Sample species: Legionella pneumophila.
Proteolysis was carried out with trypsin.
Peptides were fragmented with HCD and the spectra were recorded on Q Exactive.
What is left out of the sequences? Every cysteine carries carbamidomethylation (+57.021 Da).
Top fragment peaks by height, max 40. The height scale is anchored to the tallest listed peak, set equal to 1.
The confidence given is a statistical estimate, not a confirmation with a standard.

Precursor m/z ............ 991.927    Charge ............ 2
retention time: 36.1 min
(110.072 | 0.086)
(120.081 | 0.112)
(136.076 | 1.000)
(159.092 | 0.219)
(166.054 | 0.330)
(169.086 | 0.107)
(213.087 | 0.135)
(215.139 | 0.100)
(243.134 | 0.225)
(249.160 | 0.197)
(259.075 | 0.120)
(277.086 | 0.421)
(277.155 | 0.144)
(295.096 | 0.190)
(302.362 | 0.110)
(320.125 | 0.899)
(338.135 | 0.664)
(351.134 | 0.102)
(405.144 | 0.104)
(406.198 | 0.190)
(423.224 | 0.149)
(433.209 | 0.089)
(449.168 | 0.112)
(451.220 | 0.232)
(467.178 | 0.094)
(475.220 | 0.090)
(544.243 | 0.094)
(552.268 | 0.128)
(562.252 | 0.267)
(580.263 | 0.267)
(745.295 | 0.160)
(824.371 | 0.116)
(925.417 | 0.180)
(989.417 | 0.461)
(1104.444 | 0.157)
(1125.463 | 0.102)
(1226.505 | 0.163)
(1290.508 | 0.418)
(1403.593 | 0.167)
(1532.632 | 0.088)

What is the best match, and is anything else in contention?
SSYIELGEDPFHNAQEM(ox) (confident)

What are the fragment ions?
{"166.054": "y1", "295.096": "y2", "745.295": "y6", "989.417": "y8", "1104.444": "y9", "1290.508": "y11", "1403.593": "y12", "1532.632": "y13", "338.135": "b3", "451.220": "b4", "580.263": "b5", "277.086": "y2-H2O", "405.144": "y3-H2O", "925.417": "y8-CH4SO", "1226.505": "y11-CH4SO", "320.125": "b3-H2O", "433.209": "b4-H2O", "562.252": "b5-H2O", "423.224": "a4", "552.268": "a5", "213.087": "internal-DP", "215.139": "internal-IE-CO", "243.134": "internal-IE", "249.160": "internal-YI-CO", "277.155": "internal-YI", "406.198": "internal-YIE", "110.072": "imm. H", "120.081": "imm. F", "136.076": "imm. Y"}

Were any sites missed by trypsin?
Missed cleavages: none.

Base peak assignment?
The peak at m/z 136.076 comes from imm. Y, that is, the immonium ion of tyrosine.

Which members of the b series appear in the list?
b3, b4 and b5.